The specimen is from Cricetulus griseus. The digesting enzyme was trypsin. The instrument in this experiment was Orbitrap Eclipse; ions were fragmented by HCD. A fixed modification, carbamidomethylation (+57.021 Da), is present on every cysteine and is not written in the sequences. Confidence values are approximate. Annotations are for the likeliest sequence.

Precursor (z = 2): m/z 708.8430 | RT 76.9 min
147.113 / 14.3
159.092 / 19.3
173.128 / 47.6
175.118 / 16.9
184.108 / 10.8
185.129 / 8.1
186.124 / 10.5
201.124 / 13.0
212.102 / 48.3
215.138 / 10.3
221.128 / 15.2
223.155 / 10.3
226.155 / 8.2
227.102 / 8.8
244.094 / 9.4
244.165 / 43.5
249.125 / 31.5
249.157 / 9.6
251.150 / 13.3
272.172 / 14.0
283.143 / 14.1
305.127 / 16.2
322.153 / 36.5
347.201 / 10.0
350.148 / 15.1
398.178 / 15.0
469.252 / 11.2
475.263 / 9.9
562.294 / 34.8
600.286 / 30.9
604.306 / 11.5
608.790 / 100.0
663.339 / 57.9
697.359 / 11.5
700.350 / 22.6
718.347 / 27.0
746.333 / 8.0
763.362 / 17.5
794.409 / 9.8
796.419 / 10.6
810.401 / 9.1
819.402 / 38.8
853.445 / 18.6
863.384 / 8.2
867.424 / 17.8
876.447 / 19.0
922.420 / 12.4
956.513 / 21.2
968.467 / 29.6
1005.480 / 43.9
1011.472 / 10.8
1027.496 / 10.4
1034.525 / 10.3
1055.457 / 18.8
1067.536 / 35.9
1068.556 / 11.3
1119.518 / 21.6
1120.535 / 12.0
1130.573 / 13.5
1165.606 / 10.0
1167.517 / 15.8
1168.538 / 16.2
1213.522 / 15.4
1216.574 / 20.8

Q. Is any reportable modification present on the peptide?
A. No modification to report.

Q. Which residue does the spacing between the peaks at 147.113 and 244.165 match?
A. It works out to 97.052, which fits proline (P) (residue mass 97.053).

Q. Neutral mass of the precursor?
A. With 1.00728 as the proton mass, (m/z − 1.00728) × 2 = 1415.671 Da.

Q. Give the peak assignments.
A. 608.790 [y10^2+] | 173.128 [a2] | 1005.480 [y8] | 244.165 [y2] | 819.402 [y7] | 600.286 [y10-NH3^2+] | 718.347 [y6] | 1119.518 [y9] | 1216.574 [y10] | 159.092 [imm W] | 398.178 [internal-PNW] | 147.113 [y1] | 201.124 [b2] | 604.306 [y5] | 226.155 [y2-H2O]

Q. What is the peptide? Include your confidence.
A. SLPNWTNMTQPK
Reliability: 0.90